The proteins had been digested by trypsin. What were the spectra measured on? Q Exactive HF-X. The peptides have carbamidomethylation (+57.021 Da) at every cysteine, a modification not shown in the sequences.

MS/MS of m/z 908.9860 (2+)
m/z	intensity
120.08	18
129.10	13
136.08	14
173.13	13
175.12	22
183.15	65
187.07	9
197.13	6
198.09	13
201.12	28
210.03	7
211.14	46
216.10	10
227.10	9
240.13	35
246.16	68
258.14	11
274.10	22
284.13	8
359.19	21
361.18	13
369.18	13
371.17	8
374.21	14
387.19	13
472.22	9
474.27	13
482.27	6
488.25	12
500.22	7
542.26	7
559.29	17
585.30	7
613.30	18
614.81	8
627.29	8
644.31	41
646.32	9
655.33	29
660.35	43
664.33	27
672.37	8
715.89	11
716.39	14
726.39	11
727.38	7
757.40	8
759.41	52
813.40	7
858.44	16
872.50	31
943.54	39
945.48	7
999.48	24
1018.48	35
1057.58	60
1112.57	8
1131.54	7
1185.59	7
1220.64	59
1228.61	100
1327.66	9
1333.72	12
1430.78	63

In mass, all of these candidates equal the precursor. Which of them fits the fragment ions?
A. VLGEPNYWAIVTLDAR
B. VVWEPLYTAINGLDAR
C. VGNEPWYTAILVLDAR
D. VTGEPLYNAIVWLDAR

VTGEPLYNAIVWLDAR, labeled D. The counts of b and y ions that match are 4 for A, 4 for B, 6 for C and 17 for D.

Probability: 0.99
Explained peaks: 136.08 imm. Y, 173.13 a2, 175.12 y1, 183.15 internal PL-28, 187.07 internal GE, 201.12 b2, 211.14 internal PL, 227.10 internal EP, 240.13 b3-18, 246.16 y2, 258.14 b3, 284.13 internal GEP, 359.19 a4, 361.18 y3, 369.18 b4-18, 374.21 internal PLY, 387.19 b4, 474.27 y4, 488.25 internal PLYN, 559.29 internal PLYNA, 660.35 y5, 672.37 internal PLYNAI, 715.89 y12(2+), 716.39 y12(2+)+i, 759.41 y6, 872.50 y7, 943.54 y8, 945.48 b9, 1057.58 y9, 1220.64 y10, 1333.72 y11, 1430.78 y12